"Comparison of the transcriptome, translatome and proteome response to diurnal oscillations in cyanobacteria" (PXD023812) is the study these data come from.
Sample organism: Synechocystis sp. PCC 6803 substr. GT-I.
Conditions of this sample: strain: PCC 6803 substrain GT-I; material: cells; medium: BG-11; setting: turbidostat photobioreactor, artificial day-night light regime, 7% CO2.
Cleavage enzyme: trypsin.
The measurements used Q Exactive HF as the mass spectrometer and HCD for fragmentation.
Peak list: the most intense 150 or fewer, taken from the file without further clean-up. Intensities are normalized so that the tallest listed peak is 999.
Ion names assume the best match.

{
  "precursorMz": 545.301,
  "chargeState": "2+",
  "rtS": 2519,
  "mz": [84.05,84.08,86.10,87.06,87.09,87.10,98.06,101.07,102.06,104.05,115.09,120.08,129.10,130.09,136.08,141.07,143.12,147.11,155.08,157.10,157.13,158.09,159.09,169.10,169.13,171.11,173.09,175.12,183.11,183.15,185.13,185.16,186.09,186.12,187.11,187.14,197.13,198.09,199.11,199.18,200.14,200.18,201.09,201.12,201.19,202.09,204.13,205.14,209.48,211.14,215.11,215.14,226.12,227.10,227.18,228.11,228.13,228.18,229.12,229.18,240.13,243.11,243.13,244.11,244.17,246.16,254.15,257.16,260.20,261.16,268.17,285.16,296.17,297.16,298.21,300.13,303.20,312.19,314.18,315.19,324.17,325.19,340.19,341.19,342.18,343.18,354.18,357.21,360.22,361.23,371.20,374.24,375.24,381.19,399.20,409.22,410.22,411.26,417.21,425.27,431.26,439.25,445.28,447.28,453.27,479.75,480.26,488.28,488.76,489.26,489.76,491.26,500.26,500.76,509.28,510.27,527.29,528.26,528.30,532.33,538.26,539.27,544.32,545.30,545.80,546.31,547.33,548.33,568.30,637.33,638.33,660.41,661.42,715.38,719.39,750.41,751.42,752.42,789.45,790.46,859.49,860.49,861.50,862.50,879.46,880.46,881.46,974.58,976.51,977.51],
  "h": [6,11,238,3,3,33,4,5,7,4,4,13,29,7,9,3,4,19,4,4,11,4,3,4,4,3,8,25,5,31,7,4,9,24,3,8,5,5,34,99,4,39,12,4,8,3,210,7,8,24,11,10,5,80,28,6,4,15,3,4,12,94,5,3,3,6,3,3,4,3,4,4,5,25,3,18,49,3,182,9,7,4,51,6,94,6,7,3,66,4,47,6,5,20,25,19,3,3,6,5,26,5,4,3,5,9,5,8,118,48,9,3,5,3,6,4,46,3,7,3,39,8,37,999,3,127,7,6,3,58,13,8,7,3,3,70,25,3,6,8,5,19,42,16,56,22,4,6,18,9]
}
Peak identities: 545.30 p++, 86.10 imm(L/I), 488.76 y8++, 750.41 y6, 637.33 y5, 879.46 y7, 340.19 b3, 489.26 y8++ iso1, 538.26 y4, 87.10 imm(L/I) iso1, 183.15 a2, 175.12 y1, 751.42 y6 iso1, 211.14 b2, 880.46 y7 iso1, 409.22 y3, 976.51 y8, 638.33 y5 iso1, 479.75 y8-H2O++, 489.76 y8++ iso2, 136.08 imm(Y), 977.51 y8 iso1, 539.27 y4 iso1, 102.06 imm(E), 341.19 b3 iso1, 84.05 imm(E-H2O), 246.16 y2, 480.26 y8-H2O++ iso1, 453.27 b4, 425.27 a4, 439.25 int(PELV), 158.09 y1-NH3, 881.46 y7 iso2, 545.80 p++ iso1, 312.19 a3, 752.42 y6 iso2, 568.30 int(PELVE), 410.22 y3 iso1
Suggested sequence: LPELVEYAR 0.99
PTMs: none
Formula: C50H80N12O15
Theoretical neutral mass: 1088.5866 Da
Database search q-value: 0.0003
Source protein: Riboflavin biosynthesis protein RibBA (ribBA, P74104)
Residues: 176-184
Protein's organism: Synechocystis sp.
Neutral mass: 1088.587 Da
Order not shown by the fragments: none